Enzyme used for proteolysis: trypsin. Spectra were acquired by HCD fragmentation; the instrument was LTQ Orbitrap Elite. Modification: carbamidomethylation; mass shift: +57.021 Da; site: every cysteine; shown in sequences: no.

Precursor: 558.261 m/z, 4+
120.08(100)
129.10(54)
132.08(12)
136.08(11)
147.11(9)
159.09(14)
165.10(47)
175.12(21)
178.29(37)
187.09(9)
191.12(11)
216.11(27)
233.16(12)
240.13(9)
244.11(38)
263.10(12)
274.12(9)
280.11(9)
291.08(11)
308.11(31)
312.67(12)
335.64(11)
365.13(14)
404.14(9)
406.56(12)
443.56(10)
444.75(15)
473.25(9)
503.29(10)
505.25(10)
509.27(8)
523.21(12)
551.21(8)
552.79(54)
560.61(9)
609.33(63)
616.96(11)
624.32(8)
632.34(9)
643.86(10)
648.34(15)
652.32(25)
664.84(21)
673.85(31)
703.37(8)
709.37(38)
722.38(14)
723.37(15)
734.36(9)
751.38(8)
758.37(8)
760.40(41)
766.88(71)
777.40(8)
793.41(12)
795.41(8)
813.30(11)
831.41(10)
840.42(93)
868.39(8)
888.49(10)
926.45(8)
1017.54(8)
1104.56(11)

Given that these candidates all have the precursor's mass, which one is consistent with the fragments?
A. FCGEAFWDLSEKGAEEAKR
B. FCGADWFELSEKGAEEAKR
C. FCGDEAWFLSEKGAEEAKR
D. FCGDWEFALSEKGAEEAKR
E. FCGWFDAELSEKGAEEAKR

The answer is E.

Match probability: 0.99
Peak identities:
ion	m/z
F immonium	120.08
W immonium	159.09
y1	175.12
int(GW-CO)	216.11
int(GW)	244.11
int(FD)	263.10
a2	280.11
b2	308.11
b3	365.13
int(CGW)	404.14
y11(3+)	406.56
y8(2+)	444.75
y13(3+)	473.25
y4	503.29
y9(2+)	509.27
a4	523.21
b4	551.21
y10(2+)	552.79
y15(3+)	560.61
y11(2+)	609.33
y5	632.34
y12-H2O(2+)	664.84
y12(2+)	673.85
y6	703.37
y13(2+)	709.37
y14-NH3(2+)	758.37
y7	760.40
y14(2+)	766.88
b6	813.30
y15-H2O(2+)	831.41
y15(2+)	840.42
y8	888.49
y9	1017.54
y10	1104.56